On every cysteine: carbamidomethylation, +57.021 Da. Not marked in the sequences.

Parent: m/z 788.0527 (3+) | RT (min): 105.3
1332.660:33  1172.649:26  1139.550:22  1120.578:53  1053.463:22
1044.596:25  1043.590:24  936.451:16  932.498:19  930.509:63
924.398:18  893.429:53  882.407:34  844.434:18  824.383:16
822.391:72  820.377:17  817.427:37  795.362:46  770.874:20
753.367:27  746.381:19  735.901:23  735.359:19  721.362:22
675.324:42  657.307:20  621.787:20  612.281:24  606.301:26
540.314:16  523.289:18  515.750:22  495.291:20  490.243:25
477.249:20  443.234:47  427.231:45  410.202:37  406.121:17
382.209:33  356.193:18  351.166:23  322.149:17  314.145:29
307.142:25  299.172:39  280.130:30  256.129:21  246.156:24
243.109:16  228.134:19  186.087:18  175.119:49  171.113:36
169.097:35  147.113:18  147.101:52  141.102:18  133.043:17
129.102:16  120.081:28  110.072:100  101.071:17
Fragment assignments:
175.119,y_1 +R
490.243,y_4 +PSM
675.324,y_6 +GQ
822.391,y_7 +F
893.429,y_8 +A
515.750,y_9^2 +H
621.787,y_11^2 +PD
657.307,y_12^2 +A
936.451,b_9
1120.578,b_11 +LA
1332.660,b_13 +PD
735.359,b_14^2 +H
770.874,b_15^2 +A
101.071,immonium Q
110.072,immonium H
120.081,immonium F
Ranking:
- [Gln->pyro-Glu]-QLGTGDRPQLAPDHAFGQPSMR (0.90)
Elemental formula: C101H156N32O32S | Monoisotopic mass: 2361.1284 Da | Precursor mass error: +3.3 ppm | Share of listed intensity explained: 32% | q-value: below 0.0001 | Protein match: EFHB C-terminal EF-hand domain-containing protein (CHLRE_18g749947v5, A0A2K3CNK8) | Neutral mass: 2361.136 Da | Residues whose order the peaks leave open: Q1-Q9, P12-D13, G17-Q18, P19-M21

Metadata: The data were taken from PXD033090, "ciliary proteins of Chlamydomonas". Source species: Chlamydomonas reinhardtii. The study asks how different transition zone proteins control the protein composition of cilia in Chlamydomonas reinhardtii. Cilia were isolated from wild type and three transition zone mutants (tctn1, cep290, nphp4) and profiled by label-free proteomics. Recorded for this sample: strain: 21gr (CC-1690, mt+); genotype: wild type; material: cilia. Enzyme used for proteolysis: trypsin. Spectra were acquired by HCD fragmentation; the instrument was Q Exactive HF.